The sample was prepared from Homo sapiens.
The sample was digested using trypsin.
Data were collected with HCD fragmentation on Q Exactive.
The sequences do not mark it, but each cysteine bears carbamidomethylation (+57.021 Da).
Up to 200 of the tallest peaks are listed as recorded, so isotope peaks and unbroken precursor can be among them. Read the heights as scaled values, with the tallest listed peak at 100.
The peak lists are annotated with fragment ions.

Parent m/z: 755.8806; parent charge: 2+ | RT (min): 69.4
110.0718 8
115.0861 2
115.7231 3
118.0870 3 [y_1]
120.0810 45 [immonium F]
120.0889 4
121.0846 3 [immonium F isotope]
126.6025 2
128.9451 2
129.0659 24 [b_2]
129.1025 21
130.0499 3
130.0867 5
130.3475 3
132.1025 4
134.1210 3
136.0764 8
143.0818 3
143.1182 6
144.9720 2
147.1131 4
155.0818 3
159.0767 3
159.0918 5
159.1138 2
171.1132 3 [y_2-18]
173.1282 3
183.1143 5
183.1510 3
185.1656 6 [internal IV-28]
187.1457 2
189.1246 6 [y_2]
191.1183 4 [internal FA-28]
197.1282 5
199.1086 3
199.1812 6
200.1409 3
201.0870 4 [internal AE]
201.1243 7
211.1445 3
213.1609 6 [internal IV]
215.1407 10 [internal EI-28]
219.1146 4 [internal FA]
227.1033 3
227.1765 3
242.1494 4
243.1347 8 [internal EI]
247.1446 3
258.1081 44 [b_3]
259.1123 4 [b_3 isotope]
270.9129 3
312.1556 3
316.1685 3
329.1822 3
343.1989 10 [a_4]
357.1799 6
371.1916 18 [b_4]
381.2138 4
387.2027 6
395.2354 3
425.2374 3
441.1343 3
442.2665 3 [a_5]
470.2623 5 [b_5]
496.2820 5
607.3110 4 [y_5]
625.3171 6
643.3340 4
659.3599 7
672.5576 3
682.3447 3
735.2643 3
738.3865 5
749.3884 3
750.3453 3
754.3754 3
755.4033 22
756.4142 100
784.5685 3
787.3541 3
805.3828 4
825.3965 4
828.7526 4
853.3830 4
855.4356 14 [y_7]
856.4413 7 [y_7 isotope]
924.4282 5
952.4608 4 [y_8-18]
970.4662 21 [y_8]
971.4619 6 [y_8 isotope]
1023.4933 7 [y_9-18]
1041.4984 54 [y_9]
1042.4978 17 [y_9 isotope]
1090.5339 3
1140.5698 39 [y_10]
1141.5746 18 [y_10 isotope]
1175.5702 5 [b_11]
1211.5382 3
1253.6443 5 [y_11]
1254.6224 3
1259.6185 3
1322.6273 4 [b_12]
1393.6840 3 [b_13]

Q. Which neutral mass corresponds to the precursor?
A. The neutral mass is 1509.747 Da, from (m/z − 1.00728) × 2.

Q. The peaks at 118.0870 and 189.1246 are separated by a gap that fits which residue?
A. Spacing 71.0376 -> alanine (A), residue mass 71.0371.

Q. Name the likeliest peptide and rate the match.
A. GAEIVADTFRDFAV
Confidence in the match: firm, 99%

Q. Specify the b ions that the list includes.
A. b2, b3, b4, b5, b11, b12 and b13.

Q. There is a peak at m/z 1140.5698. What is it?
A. At m/z 1140.5698 the ion is y_10, which denotes the last 10 residues (VADTFRDFAV), charge 1+.

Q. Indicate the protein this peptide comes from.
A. Putative hydrolase DDAH2 (DDAH2, O95865), residues 148 to 161.